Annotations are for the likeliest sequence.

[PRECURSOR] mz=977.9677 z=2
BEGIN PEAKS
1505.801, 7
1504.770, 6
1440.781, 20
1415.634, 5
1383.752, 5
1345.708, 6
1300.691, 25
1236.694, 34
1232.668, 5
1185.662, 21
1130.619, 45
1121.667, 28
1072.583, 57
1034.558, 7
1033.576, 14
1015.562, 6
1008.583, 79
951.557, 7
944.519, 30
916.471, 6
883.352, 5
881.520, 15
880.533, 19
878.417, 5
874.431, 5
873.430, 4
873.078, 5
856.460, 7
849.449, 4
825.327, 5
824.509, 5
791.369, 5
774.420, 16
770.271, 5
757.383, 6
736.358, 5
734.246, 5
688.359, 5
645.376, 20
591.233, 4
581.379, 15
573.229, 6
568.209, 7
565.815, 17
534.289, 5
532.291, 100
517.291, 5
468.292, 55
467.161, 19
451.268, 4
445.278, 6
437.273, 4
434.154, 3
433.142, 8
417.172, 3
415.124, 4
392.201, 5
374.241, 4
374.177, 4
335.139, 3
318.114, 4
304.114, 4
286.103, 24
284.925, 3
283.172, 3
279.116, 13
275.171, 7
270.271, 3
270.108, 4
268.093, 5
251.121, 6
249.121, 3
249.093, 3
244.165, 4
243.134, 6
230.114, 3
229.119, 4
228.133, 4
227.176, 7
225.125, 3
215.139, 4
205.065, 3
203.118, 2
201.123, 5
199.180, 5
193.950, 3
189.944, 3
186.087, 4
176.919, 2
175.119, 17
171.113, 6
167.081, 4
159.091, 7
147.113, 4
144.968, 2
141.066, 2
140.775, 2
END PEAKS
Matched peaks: 175.119 (y1 +R) | 532.291 (y4 +PLM[+15.9949]) | 645.376 (y5 +I) | 774.420 (y6 +E) | 944.519 (y8 +GL) | 1015.562 (y9 +A) | 1072.583 (y10 +G) | 1185.662 (y11 +I) | 1300.691 (y12 +D) | 1504.770 (y14 +GF) | 304.114 (b3 +DST) | 770.271 (b7) | 883.352 (b8 +I) | 468.292 (y4-64) | 581.379 (y5-64) | 757.383 (y6-17) | 951.557 (y9-64) | 1008.583 (y10-64) | 1121.667 (y11-64) | 1236.694 (y12-64) | 1440.781 (y14-64) | 286.103 (b3-18) | 433.142 (b4-18) | 186.087 (int GAG) | 467.161 (int M[+15.9949]GFD)
Ranked matches: {"DSTM[+15.9949]GFDIGAGLEIPLM[+15.9949]R": "99%"}
Modifications: oxidation on M4 and oxidation on M17
Chemical formula: C83H135N21O29S2
Mass error: +1.7 ppm
Intensity explained: 59%
Backbone bonds with an ion: 11 of 17
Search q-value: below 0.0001
Protein's organism: Bdellovibrio bacteriovorus

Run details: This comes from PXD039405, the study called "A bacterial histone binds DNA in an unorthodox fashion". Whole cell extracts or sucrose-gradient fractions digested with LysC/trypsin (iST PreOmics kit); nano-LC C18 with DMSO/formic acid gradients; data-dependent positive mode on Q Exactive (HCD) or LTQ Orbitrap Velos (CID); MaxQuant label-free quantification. The sample: organism: Bdellovibrio bacteriovorus; material: cells; extract: whole cell extract; method: Q Exactive, HCD, 120 min gradient. Protein cleavage by trypsin. Frag. method: HCD.